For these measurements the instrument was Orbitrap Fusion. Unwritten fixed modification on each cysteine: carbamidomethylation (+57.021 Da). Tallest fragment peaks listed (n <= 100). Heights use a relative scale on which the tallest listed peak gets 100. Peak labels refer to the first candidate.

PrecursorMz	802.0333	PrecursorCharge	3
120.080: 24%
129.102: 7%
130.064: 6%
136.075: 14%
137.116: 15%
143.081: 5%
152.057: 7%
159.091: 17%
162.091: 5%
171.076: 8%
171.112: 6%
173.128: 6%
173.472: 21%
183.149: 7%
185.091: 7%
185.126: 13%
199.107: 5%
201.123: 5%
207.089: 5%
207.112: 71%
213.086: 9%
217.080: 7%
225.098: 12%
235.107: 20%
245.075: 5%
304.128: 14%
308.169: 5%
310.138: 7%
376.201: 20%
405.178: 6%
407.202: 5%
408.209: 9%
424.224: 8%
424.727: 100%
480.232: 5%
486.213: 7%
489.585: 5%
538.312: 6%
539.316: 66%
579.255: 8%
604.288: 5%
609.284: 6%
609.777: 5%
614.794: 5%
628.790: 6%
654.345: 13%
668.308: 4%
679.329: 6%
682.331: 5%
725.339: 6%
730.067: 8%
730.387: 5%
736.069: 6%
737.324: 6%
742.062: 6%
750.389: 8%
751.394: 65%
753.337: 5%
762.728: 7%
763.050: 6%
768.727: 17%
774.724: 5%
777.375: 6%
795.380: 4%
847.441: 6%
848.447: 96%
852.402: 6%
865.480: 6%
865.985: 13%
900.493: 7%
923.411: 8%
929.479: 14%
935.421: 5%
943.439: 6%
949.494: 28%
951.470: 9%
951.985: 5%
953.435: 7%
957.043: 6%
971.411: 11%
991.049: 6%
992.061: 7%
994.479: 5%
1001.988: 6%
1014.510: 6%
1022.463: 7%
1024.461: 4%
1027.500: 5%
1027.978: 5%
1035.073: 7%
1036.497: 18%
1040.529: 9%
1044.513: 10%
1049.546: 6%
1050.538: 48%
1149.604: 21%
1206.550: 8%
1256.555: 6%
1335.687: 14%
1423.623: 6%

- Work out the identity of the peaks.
  185.126 → y1
539.316 → y5
654.345 → y6
751.394 → y7
376.201 → y7^2
848.447 → y8
424.727 → y8^2
949.494 → y9
1050.538 → y10
1149.604 → y11
1335.687 → y12
951.470 → y18^2
1001.988 → y19^2
235.107 → b2
1036.497 → y20-98^2
304.128 → b3-98
405.178 → b4-98
971.411 → b10-98
486.213 → b10-98^2
579.255 → b11-98^2
1256.555 → b12-98
628.790 → b12-98^2
207.112 → a2
171.112 → int LG
173.128 → int VT-28
185.091 → int PD-28
199.107 → int TP
201.123 → int VT
213.086 → int PD
308.169 → int LGH
310.138 → int PPD
480.232 → int GHWV
120.080 → immonium F
159.091 → immonium W
951.985 → y18^2+i

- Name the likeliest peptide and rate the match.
  SFS[Phospho]TGSDLGHWVTTPPDIPGSR[Label:13C(6)15N(4)]
Certainty: 90%